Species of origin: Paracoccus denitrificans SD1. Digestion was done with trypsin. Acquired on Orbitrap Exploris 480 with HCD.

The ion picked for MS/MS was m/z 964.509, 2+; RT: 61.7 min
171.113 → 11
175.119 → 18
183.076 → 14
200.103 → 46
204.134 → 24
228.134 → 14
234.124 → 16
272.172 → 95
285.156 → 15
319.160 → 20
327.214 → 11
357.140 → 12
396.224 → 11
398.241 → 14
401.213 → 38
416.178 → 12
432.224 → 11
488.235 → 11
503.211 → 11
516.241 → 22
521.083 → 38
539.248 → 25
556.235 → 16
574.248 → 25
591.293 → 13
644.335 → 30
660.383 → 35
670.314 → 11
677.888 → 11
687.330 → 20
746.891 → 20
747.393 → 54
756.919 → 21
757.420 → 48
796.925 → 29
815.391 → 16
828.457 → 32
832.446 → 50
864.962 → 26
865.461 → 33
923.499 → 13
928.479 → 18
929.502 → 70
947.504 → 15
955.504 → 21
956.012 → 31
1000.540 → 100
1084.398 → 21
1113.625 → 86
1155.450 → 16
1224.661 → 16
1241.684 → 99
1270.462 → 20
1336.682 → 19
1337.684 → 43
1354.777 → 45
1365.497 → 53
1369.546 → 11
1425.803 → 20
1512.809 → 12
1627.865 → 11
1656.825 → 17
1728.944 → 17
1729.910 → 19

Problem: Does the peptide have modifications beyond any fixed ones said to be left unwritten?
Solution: No.

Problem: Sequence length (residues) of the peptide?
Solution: Number of residues: 18.

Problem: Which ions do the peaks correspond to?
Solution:
y1 +R: 175.119
y2 +P: 272.172
y3 +E: 401.213
y4 +D: 516.241
y5 +K: 644.335
y6 +L: 757.420
y7 +A: 828.457
y8 +T: 929.502
y9 +A: 1000.540
y10 +L: 1113.625
y11 +Q: 1241.684
y12 +L: 1354.777
y12^2: 677.888
y13 +A: 1425.803
y14^2 +S: 756.919
y15 +D: 1627.865
y16^2 +T: 864.962
b2 +AQ: 200.103
b4 +TD: 416.178
b5 +S: 503.211
b6 +A: 574.248
b7 +L: 687.330
b8 +Q: 815.391
b9 +L: 928.479
b16: 1656.825
y11-NH3: 1224.661
b2-NH3: 183.076
b6-H2O: 556.235
parent-H2O^2: 955.504
y16^2 13C: 865.461
parent-H2O^2 13C: 956.012

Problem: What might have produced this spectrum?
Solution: AQTDSALQLATALKDEPR
Match probability: 0.99
Other contenders: none in contention

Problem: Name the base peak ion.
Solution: The signal at m/z 1000.540 corresponds to y9, namely the last 9 residues (ATALKDEPR), charge 1+.

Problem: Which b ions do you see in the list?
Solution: b2, b4, b5, b6, b7, b8, b9 and b16.

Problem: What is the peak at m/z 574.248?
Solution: At m/z 574.248 the ion is b6, which denotes the first 6 residues (AQTDSA), charge 1+.